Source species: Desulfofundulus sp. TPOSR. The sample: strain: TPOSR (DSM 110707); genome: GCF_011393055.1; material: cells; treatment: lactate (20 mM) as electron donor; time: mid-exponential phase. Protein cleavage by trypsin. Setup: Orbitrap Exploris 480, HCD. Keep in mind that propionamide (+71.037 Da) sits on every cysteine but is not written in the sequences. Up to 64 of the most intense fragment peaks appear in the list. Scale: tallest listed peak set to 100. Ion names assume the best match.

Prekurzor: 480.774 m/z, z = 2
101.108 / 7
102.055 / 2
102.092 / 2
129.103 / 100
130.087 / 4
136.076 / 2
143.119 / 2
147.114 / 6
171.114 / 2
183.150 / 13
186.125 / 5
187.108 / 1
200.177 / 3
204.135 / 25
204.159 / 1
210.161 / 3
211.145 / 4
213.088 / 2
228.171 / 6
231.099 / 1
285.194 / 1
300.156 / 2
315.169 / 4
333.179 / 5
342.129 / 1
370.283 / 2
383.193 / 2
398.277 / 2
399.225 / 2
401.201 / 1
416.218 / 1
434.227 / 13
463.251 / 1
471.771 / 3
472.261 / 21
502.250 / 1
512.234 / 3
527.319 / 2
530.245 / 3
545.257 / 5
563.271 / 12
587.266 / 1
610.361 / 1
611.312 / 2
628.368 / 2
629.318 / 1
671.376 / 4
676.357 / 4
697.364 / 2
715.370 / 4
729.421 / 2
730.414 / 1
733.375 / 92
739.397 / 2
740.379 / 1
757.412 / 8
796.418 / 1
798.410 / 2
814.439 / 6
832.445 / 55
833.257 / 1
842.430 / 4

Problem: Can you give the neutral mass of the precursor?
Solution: That works out to 959.533 Da: (m/z − 1.00728) × 2.

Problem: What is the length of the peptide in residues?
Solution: 9 residues long.

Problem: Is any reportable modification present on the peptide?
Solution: No, none to report.

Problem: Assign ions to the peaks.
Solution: y1 147.114; y2 204.135; y3 333.179; y4 434.227; y5 563.271; y6 676.357; y7 733.375; y8 832.445; b2 228.171; b3 285.194; b4 398.277; b5 527.319; b6 628.368; b7 757.412; b8 814.439; y1-H2O 129.103; y1-NH3 130.087; y2-H2O 186.125; y2-NH3 187.108; y3-H2O 315.169; y4-H2O 416.218; y5-H2O 545.257; y7-H2O 715.370; b2-H2O 210.161; b2-NH3 211.145; b6-H2O 610.361; b7-H2O 739.397; b7-NH3 740.379; b8-H2O 796.418; a1 101.108; a2 200.177; a4 370.283; a7 729.421; prec-H2O²⁺ 471.771; prec-NH3²⁺ 472.261; int GI-CO 143.119; int GI 171.114; int ET-H2O 213.088; int ET 231.099; int GIE 300.156; int VGIE 399.225; Imm-E 102.055

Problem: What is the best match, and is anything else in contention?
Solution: {"KVGIETEGK": "very strong, 99%"}

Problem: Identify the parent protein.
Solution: Carbon monoxide dehydrogenase (SAMN02745219_00981, A0A1M6DNC7, Desulfofundulus thermosubterraneus), residues 150 to 158.

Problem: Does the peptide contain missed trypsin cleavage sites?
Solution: 1 in total, after K1.

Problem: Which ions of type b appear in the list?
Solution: b2, b3, b4, b5, b6, b7 and b8.

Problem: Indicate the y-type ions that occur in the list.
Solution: y1, y2, y3, y4, y5, y6, y7 and y8.